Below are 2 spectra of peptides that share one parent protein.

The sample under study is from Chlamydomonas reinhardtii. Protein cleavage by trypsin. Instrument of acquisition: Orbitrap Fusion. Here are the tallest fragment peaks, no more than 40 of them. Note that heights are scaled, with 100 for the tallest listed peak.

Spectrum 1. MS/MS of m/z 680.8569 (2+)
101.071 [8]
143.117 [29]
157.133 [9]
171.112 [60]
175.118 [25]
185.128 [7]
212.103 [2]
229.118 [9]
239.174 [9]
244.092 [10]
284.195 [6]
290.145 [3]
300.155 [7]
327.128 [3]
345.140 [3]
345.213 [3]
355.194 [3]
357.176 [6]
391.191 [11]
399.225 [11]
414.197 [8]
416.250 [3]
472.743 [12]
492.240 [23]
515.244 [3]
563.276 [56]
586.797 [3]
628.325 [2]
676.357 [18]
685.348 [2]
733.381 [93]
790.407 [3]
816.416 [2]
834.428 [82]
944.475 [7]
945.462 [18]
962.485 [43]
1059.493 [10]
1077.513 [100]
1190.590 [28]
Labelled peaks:
  1077.513 y10
  733.381 y7
  834.428 y8
  171.112 b2
  563.276 y5
  962.485 y9
  143.117 a2
  1190.590 y11
  175.118 y1
  492.240 y4
  676.357 y6
  945.462 y9-NH3
  472.743 y9-H2O 2+
  399.225 b4
  391.191 y3
  1059.493 y10-H2O
  244.092 internal-DQ
  157.133 internal-AI-CO
  229.118 internal-ID
  101.071 imm Q
  944.475 y9-H2O
  300.155 internal-AID
  185.128 internal-AI
  284.195 b3
  357.176 internal-IDQ
  586.797 y11-H2O 2+
  345.140 internal-DQT
  290.145 y2
  327.128 internal-DQT-H2O
  628.325 b6
  685.348 b7
  816.416 y8-H2O
Sequences that fit:
  VAIDQTGIATTDR | firm, 99%

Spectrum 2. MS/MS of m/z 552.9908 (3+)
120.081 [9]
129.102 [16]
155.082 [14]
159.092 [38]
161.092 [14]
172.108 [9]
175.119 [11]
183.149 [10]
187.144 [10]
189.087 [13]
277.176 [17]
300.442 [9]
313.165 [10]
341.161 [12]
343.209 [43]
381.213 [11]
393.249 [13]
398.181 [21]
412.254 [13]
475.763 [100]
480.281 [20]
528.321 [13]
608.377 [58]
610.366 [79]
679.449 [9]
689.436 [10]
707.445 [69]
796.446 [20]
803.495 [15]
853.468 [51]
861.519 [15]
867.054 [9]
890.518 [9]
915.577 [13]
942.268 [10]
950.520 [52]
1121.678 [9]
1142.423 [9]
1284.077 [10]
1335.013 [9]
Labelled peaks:
  475.763 y9 2+
  610.366 y6
  707.445 b7
  608.377 b6
  950.520 y9
  853.468 y8
  343.209 y3
  159.092 imm W
  398.181 internal-PGWG
  796.446 y7
  277.176 y5 2+
  861.519 b9
  155.082 internal-PG
  393.249 internal-PPVV
  412.254 b4
  341.161 internal-PGW
  381.213 internal-VSPP
  175.119 y1
  689.436 b7-H2O
  172.108 y3 2+
  679.449 a7
Sequences that fit:
  KVSPPVVPGWGPLPAR | firm, 99%

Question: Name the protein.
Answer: Peptidase M11 gametolysin domain-containing protein (CHLRE_03g144564v5, A8J363).

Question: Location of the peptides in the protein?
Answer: VAIDQTGIATTDR (525-537), KVSPPVVPGWGPLPAR (606-621).

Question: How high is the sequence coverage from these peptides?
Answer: 4% (29 of 756 residues).